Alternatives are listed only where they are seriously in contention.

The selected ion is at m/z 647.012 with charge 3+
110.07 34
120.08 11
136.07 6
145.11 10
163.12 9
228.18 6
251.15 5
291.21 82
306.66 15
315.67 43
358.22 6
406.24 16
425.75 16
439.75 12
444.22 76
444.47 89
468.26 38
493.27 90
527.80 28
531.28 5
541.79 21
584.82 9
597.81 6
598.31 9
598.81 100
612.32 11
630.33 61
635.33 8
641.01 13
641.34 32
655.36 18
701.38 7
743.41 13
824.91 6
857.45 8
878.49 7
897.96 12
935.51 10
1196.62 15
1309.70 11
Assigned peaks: 291.21 y1 +K[iTRAQ4plex]; 406.24 y2 +D; 493.27 y3 +S; 630.33 y4 +H; 315.67 y4(2+); 743.41 y5 +L; 857.45 y6 +N; 531.28 y8(2+) +GF; 358.22 b5(2+); 878.49 b6 +Y; 439.75 b6(2+); 935.51 b7 +G; 468.26 b7(2+); 541.79 b8(2+) +F; 1196.62 b9 +N; 598.81 b9(2+); 1309.70 b10 +L; 655.36 b10(2+); 824.91 b13(2+) +HSD; 612.32 y4-H2O; 306.66 y4-H2O(2+); 641.01 precursor-H2O(3+); 641.34 precursor-NH3(3+); 251.15 internal LH; 110.07 imm(H); 120.08 imm(F); 136.07 imm(Y); 145.11 intact tag
Candidates: {"[iTRAQ4plex]-K[iTRAQ4plex]GPSGYGFNLHSDK[iTRAQ4plex]": 0.90}
PTMs: an iTRAQ 4-plex tag on the N-terminus, an iTRAQ 4-plex tag on K1 and an iTRAQ 4-plex tag on K14
Calculated monoisotopic mass: 1938.0325 Da
Bonds covered: 9 of 13
Neutral mass: 1938.014 Da
Residues the ladder does not order: K1-G5

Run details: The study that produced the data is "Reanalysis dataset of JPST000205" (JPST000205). This one is from Homo sapiens. Sample conditions: strain: HCT116; material: cells; health: colorectal cancer; itraq mix: metastatic clone (116, 117) vs non-metastatic parent clone (114, 115). The digest was prepared with trypsin. The instrument used was LTQ Orbitrap Velos.